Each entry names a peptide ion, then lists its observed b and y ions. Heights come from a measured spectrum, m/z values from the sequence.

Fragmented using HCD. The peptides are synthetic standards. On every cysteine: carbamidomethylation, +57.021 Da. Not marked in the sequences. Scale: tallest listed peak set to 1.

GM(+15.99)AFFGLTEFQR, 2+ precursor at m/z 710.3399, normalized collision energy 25
175.119, Intensität 0.07 <y1>
205.064, Intensität 0.41 <b2>
276.101, Intensität 0.63 <b3>
303.178, Intensität 0.07 <y2>
397.214, Intensität 0.01 <y6^2>
423.170, Intensität 0.28 <b4>
450.246, Intensität 0.12 <y3>
499.259, Intensität 0.06 <y8^2>
570.238, Intensität 0.17 <b5>
572.793, Intensität 0.02 <y9^2>
579.289, Intensität 0.15 <y4>
608.311, Intensität 0.03 <y10^2>
627.260, Intensität 0.04 <b6>
680.336, Intensität 0.44 <y5>
681.829, Intensität 0.01 <y11^2>
740.344, Intensität 0.08 <b7>
793.420, Intensität 0.16 <y6>
841.391, Intensität 0.02 <b8>
850.442, Intensität 1.00 <y7>
970.434, Intensität 0.01 <b9>
997.510, Intensität 0.92 <y8>
1117.502, Intensität 0.01 <b10>
1144.579, Intensität 0.33 <y9>
1215.616, Intensität 0.34 <y10>
1245.561, Intensität 0.01 <b11>

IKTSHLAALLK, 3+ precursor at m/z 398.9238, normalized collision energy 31
147.113, Intensität 1.00 <y1>
242.186, Intensität 0.21 <b2>
260.197, Intensität 0.54 <y2>
284.166, Intensität 0.07 <b5^2>
373.281, Intensität 0.11 <y3>
376.227, Intensität 0.17 <b7^2>
383.253, Intensität 0.80 <y7^2>
411.745, Intensität 0.26 <b8^2>
426.769, Intensität 0.27 <y8^2>
444.318, Intensität 0.25 <y4>
468.287, Intensität 0.30 <b9^2>
477.293, Intensität 0.91 <y9^2>
515.355, Intensität 0.63 <y5>
541.340, Intensität 0.89 <y10^2>
567.325, Intensität 0.35 <b5>
628.439, Intensität 0.40 <y6>
765.498, Intensität 0.14 <y7>
822.483, Intensität 0.38 <b8>
852.530, Intensität 0.21 <y8>
935.567, Intensität 0.33 <b9>
953.578, Intensität 0.16 <y9>

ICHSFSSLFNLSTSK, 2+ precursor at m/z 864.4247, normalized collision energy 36
147.113, Intensität 0.58 <y1>
234.145, Intensität 0.92 <y2>
274.122, Intensität 0.17 <b2>
335.193, Intensität 0.64 <y3>
411.181, Intensität 0.78 <b3>
422.225, Intensität 1.00 <y4>
498.213, Intensität 0.27 <b4>
535.309, Intensität 0.38 <y5>
597.274, Intensität 0.10 <b10^2>
645.281, Intensität 0.11 <b5>
649.352, Intensität 0.55 <y6>
796.420, Intensität 0.56 <y7>
819.345, Intensität 0.28 <b7>
932.429, Intensität 0.25 <b8>
996.536, Intensität 0.26 <y9>
1079.498, Intensität 0.19 <b9>
1083.568, Intensität 0.43 <y10>
1193.541, Intensität 0.25 <b10>
1230.636, Intensität 0.49 <y11>
1317.668, Intensität 0.55 <y12>
1454.727, Intensität 0.10 <y13>

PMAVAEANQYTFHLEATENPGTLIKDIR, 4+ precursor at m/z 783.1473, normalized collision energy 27
175.119, Intensität 0.05 <y1>
229.101, Intensität 0.38 <b2>
288.203, Intensität 1.00 <y2>
300.138, Intensität 0.56 <b3>
322.708, Intensität 0.01 <y5^2>
379.250, Intensität 0.02 <y6^2>
399.206, Intensität 0.28 <b4>
403.230, Intensität 0.04 <y3>
429.774, Intensität 0.02 <y7^2>
470.243, Intensität 0.11 <b5>
506.811, Intensität 0.21 <y9^2>
531.325, Intensität 0.08 <y4>
563.833, Intensität 0.08 <y10^2>
599.286, Intensität 0.09 <b6>
602.995, Intensität 0.05 <y16^3>
628.354, Intensität 0.02 <y11^2>
644.409, Intensität 0.09 <y5>
652.018, Intensität 0.02 <y17^3>
670.323, Intensität 0.05 <b7>
678.878, Intensität 0.02 <y12^2>
685.701, Intensität 0.02 <y18^3>
714.396, Intensität 0.05 <y13^2>
730.835, Intensität 0.06 <b13^2>
740.055, Intensität 0.03 <y19^3>
757.493, Intensität 0.07 <y6>
778.918, Intensität 0.21 <y14^2>
782.741, Intensität 0.03 <y20^3>
784.366, Intensität 0.01 <b8>
787.377, Intensität 0.03 <b14^2>
820.755, Intensität 0.07 <y21^3>
835.460, Intensität 0.09 <y15^2>
844.434, Intensität 0.13 <y22^3>
851.898, Intensität 0.04 <b15^2>
858.541, Intensität 0.05 <y7>
887.449, Intensität 0.18 <y23^3>
903.989, Intensität 0.09 <y16^2>
911.128, Intensität 0.31 <y24^3>
912.424, Intensität 0.05 <b9>
915.562, Intensität 0.07 <y8>
937.941, Intensität 0.02 <b17^2>
944.151, Intensität 0.13 <y25^3>
948.129, Intensität 0.16 <b26^3>
967.830, Intensität 0.16 <y26^3>
977.523, Intensität 0.06 <y17^2>
1002.462, Intensität 0.02 <b18^2>
1011.510, Intensität 0.03 <y27^3>
1012.615, Intensität 0.19 <y9>
1028.047, Intensität 0.07 <y18^2>
1059.484, Intensität 0.08 <b19^2>
1075.488, Intensität 0.01 <b10>
1109.579, Intensität 0.11 <y19^2>
1126.658, Intensität 0.05 <y10>
1173.608, Intensität 0.04 <y20^2>
1176.535, Intensität 0.02 <b11>
1230.630, Intensität 0.05 <y21^2>
1255.700, Intensität 0.02 <y11>
1266.148, Intensität 0.07 <y22^2>
1323.604, Intensität 0.01 <b12>
1330.669, Intensität 0.03 <y23^2>
1356.748, Intensität 0.02 <y12>
1366.188, Intensität 0.04 <y24^2>
1415.722, Intensität 0.01 <y25^2>
1427.785, Intensität 0.02 <y13>

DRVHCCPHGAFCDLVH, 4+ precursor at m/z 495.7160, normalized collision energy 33
156.077, Intensität 1.00 <y1>
254.635, Intensität 0.05 <b4^2>
255.145, Intensität 0.15 <y2>
272.135, Intensität 0.04 <b2>
322.147, Intensität 0.02 <y5^2>
334.650, Intensität 0.03 <b5^2>
354.817, Intensität 0.26 <b8^3>
368.229, Intensität 0.05 <y3>
371.204, Intensität 0.03 <b3>
373.824, Intensität 0.36 <b9^3>
395.681, Intensität 0.03 <y6^2>
397.503, Intensität 0.13 <b10^3>
414.666, Intensität 0.09 <b6^2>
446.526, Intensität 0.03 <b11^3>
463.192, Intensität 0.01 <b7^2>
483.256, Intensität 0.11 <y4>
491.534, Intensität 0.02 <y12^3>
499.869, Intensität 0.01 <b12^3>
528.240, Intensität 0.01 <y9^2>
531.721, Intensität 0.12 <b8^2>
538.212, Intensität 0.05 <b13^3>
560.232, Intensität 0.23 <b9^2>
595.751, Intensität 0.29 <b10^2>
643.287, Intensität 0.12 <y5>
668.293, Intensität 0.02 <b5>
669.285, Intensität 0.13 <b11^2>
749.300, Intensität 0.04 <b12^2>
790.355, Intensität 0.05 <y6>
806.814, Intensität 0.28 <b13^2>
828.324, Intensität 0.05 <b6>
863.356, Intensität 0.02 <b14^2>
918.414, Intensität 0.02 <y8>
1062.436, Intensität 0.02 <b8>

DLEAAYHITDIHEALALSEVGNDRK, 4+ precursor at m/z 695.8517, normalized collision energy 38
147.113, Intensität 0.08 <y1>
152.111, Intensität 0.02 <y2^2>
229.118, Intensität 0.47 <b2>
266.646, Intensität 0.02 <y4^2>
295.156, Intensität 0.08 <y5^2>
303.214, Intensität 0.29 <y2>
344.690, Intensität 0.13 <y6^2>
358.161, Intensität 0.24 <b3>
409.212, Intensität 0.03 <y7^2>
418.241, Intensität 0.05 <y3>
429.198, Intensität 0.14 <b4>
452.728, Intensität 0.06 <y8^2>
500.235, Intensität 0.11 <b5>
509.270, Intensität 0.02 <y9^2>
513.602, Intensität 0.02 <y14^3>
527.251, Intensität 0.01 <b14^3>
532.284, Intensität 0.12 <y4>
544.788, Intensität 0.03 <y10^2>
551.297, Intensität 0.07 <y15^3>
589.305, Intensität 1.00 <y5>
601.330, Intensität 0.02 <y11^2>
663.298, Intensität 0.04 <b6>
688.374, Intensität 0.46 <y6>
690.333, Intensität 0.17 <b12^2>
698.344, Intensität 0.01 <b19^3>
706.703, Intensität 0.02 <y19^3>
754.854, Intensität 0.26 <b13^2>
769.900, Intensität 0.05 <y14^2>
790.373, Intensität 0.40 <b14^2>
800.357, Intensität 0.09 <b7>
817.416, Intensität 0.19 <y7>
826.442, Intensität 0.02 <y15^2>
846.915, Intensität 0.16 <b15^2>
851.430, Intensität 0.06 <y23^3>
882.434, Intensität 0.13 <b16^2>
904.448, Intensität 0.43 <y8>
913.441, Intensität 0.06 <b8>
934.479, Intensität 0.05 <y17^2>
991.021, Intensität 0.03 <y18^2>
1014.489, Intensität 0.06 <b9>
1017.532, Intensität 0.17 <y9>
1088.569, Intensität 0.19 <y10>
1129.516, Intensität 0.11 <b10>
1201.654, Intensität 0.08 <y11>
1242.600, Intensität 0.08 <b11>
1272.691, Intensität 0.07 <y12>
1401.733, Intensität 0.04 <y13>

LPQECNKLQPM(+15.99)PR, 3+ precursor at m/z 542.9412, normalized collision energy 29
175.119, Intensität 0.17 <y1>
211.144, Intensität 0.19 <b2>
258.634, Intensität 0.10 <y4^2>
272.172, Intensität 0.10 <y2>
339.203, Intensität 0.05 <b3>
379.205, Intensität 0.05 <y6^2>
435.711, Intensität 0.12 <b7^2>
468.245, Intensität 0.10 <b4>
492.253, Intensität 0.10 <b8^2>
516.260, Intensität 1.00 <y4>
556.282, Intensität 0.17 <b9^2>
580.289, Intensität 0.22 <y9^2>
644.318, Intensität 0.41 <y5>
644.810, Intensität 0.48 <y10^2>
708.840, Intensität 0.70 <y11^2>
757.366, Intensität 0.78 <y12^2>

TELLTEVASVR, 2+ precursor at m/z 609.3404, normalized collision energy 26
175.119, Intensität 0.04 <y1>
231.098, Intensität 0.84 <b2>
274.187, Intensität 0.02 <y2>
344.182, Intensität 0.72 <b3>
361.219, Intensität 0.14 <y3>
381.211, Intensität 0.02 <y7^2>
432.257, Intensität 0.20 <y4>
437.753, Intensität 0.01 <y8^2>
457.266, Intensität 0.17 <b4>
494.295, Intensität 0.07 <y9^2>
531.325, Intensität 0.23 <y5>
558.313, Intensität 0.05 <b5>
558.817, Intensität 0.01 <y10^2>
660.367, Intensität 0.32 <y6>
687.356, Intensität 0.03 <b6>
761.415, Intensität 1.00 <y7>
786.424, Intensität 0.02 <b7>
857.461, Intensität 0.02 <b8>
874.499, Intensität 0.51 <y8>
944.494, Intensität 0.01 <b9>
987.583, Intensität 0.43 <y9>
1116.626, Intensität 0.01 <y10>

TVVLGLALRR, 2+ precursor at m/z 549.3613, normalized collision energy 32
175.119, Intensität 1.00 <y1>
201.123, Intensität 0.99 <b2>
300.192, Intensität 0.51 <b3>
343.227, Intensität 0.05 <y6^2>
399.769, Intensität 0.14 <y7^2>
444.304, Intensität 0.04 <y3>
449.303, Intensität 0.56 <y8^2>
470.297, Intensität 0.06 <b5>
498.837, Intensität 0.06 <y9^2>
515.341, Intensität 0.11 <y4>
583.381, Intensität 0.03 <b6>
628.425, Intensität 0.04 <y5>
654.419, Intensität 0.04 <b7>
685.447, Intensität 0.36 <y6>
798.531, Intensität 0.30 <y7>
897.599, Intensität 0.19 <y8>
923.604, Intensität 0.31 <b9>

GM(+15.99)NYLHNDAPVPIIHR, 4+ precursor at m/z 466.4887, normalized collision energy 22
175.119, Intensität 0.03 <y1>
205.064, Intensität 0.10 <b2>
213.135, Intensität 0.02 <y3^2>
277.845, Intensität 0.02 <y7^3>
312.178, Intensität 0.07 <y2>
318.203, Intensität 1.00 <y5^2>
319.107, Intensität 0.02 <b3>
366.660, Intensität 0.01 <b6^2>
416.264, Intensität 0.11 <y7^2>
423.567, Intensität 0.01 <y11^3>
425.262, Intensität 0.31 <y3>
451.782, Intensität 0.04 <y8^2>
461.261, Intensität 0.09 <y12^3>
481.195, Intensität 0.04 <b8^2>
482.170, Intensität 0.02 <b4>
509.296, Intensität 0.01 <y9^2>
515.616, Intensität 0.05 <y13^3>
516.714, Intensität 0.39 <b9^2>
538.346, Intensität 0.14 <y4>
553.630, Intensität 0.25 <y14^3>
565.240, Intensität 0.30 <b10^2>
566.317, Intensität 0.02 <y10^2>
614.774, Intensität 0.22 <b11^2>
634.847, Intensität 0.02 <y11^2>
635.399, Intensität 0.75 <y5>
663.301, Intensität 0.03 <b12^2>
691.389, Intensität 0.01 <y12^2>
719.843, Intensität 0.02 <b13^2>
734.467, Intensität 0.01 <y6>
831.520, Intensität 0.02 <y7>
1032.420, Intensität 0.10 <b9>